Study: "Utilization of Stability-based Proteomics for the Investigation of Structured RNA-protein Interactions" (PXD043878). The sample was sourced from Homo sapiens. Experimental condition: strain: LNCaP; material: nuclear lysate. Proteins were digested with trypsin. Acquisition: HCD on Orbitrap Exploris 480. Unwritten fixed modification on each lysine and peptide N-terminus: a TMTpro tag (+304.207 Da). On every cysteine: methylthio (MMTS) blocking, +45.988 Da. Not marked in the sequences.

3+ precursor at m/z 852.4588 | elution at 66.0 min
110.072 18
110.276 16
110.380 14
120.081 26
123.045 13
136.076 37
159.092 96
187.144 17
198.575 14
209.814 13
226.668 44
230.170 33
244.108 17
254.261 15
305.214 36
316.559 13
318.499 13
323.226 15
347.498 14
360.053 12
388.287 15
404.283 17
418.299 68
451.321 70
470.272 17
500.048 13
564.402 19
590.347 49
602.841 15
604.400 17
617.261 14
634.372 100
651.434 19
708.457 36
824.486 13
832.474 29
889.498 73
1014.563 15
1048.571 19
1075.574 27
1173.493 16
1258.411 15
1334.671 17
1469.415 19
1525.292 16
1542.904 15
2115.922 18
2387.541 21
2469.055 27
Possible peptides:
* LTDPTGWVTIDENTGSIK [high]
Modifications: only the fixed ones
Molecular formula: C101[13C]14H185N23[15N]4O37
From protein: Desmocollin-2 (DSC2, Q02487)
Location: 511-528
Species: Homo sapiens
Order not shown by the fragments: T2-D3, P4-T5, V8-T14
Annotated peaks: {"imm. W": 159.09, "internal GW": 244.11, "intact tag": 305.21, "b1+": 418.30, "y1+": 451.32, "y2+": 564.40, "b3+": 634.37, "y3+": 651.43, "y4+": 708.46, "b5+": 832.47, "b6+": 889.50, "b7+": 1075.57}